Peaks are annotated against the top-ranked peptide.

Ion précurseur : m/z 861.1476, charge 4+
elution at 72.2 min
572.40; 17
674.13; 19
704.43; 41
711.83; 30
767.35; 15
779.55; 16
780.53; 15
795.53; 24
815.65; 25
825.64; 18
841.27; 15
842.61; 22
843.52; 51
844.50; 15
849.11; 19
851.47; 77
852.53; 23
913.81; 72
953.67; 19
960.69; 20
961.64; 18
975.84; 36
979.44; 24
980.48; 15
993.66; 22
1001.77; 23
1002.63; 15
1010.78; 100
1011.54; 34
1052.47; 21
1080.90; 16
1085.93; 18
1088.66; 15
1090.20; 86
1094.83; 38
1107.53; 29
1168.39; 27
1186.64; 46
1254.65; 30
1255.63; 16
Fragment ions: y5 (704.43), y6 (851.47), y7 (979.44), y8 (1107.53), y9 (1254.65), y11++ (711.83), y24+++ (975.84), y26+++ (1052.47), b17++ (953.67), b18++ (1010.78), b20++ (1094.83), b21++ (1168.39), y6 M+1 (852.53), y7 M+1 (980.48), y9 M+1 (1255.63)
Best match: LSSTEYVVEGDDLHFVNNPAM(ox)QQFWDDIR
Match confidence: very likely
Mods: oxidation on M21
Monoisotopic mass: 3440.5619 Da
Error: -0.2 ppm
Matched intensity: 45%
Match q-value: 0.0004
Neutral mass: 3440.561 Da

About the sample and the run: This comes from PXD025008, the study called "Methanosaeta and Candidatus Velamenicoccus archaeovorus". Recorded for this sample: run type: fraction series; organism: Methanosaeta and Candidatus Velamenicoccus archaeovorus (enrichment culture); material: cells; medium: methanogenic medium with limonene as carbon source; fraction: gel slice 10. Digest: trypsin. The measurements used LTQ Orbitrap Velos as the mass spectrometer and CID for fragmentation. Low-resolution MS/MS; allow 0.5 m/z on fragment masses.